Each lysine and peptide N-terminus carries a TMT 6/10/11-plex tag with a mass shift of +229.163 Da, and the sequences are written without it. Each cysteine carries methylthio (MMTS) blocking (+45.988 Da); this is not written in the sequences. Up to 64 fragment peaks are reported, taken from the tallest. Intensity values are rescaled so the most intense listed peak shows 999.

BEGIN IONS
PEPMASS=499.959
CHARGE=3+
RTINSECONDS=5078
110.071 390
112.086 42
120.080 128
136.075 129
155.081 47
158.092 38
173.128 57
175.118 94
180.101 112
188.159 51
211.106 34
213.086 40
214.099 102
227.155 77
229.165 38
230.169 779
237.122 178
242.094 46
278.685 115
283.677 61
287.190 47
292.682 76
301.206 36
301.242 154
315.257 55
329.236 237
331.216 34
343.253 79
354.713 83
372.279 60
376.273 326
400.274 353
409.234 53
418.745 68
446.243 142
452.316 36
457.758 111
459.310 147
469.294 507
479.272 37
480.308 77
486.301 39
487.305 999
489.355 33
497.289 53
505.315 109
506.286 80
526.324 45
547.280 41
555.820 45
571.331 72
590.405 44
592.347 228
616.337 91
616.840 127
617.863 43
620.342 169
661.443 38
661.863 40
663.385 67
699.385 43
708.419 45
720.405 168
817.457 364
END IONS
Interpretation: VASPPPGASEK (confidence 0.99)
Mods: only the fixed ones
Chemical formula: C61[13C]8H114N14[15N]2O20
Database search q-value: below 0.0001
Protein match: Striated muscle-specific serine/threonine-protein kinase (Speg, Q63638)
Protein positions: 2283-2293
Fragment ions: 487.305 (b3+) | 230.169 (whole tag) | 469.294 (b3-H2O+) | 817.457 (y6+) | 400.274 (b2+) | 376.273 (y1+) | 329.236 (b1+) | 592.347 (y3+) | 720.405 (y5+) | 301.242 (a1+) | 459.310 (a3+) | 457.758 (y7++) | 505.315 (y2+) | 506.286 (y8++) | 663.385 (y4+) | 372.279 (a2+) | 409.234 (y6++) | 155.081 (internal PG)

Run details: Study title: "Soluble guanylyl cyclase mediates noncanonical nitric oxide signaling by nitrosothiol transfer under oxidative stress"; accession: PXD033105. The study covers Mus musculus and Rattus norvegicus. Proteolytic enzyme: trypsin. MS/MS acquired on Q Exactive HF.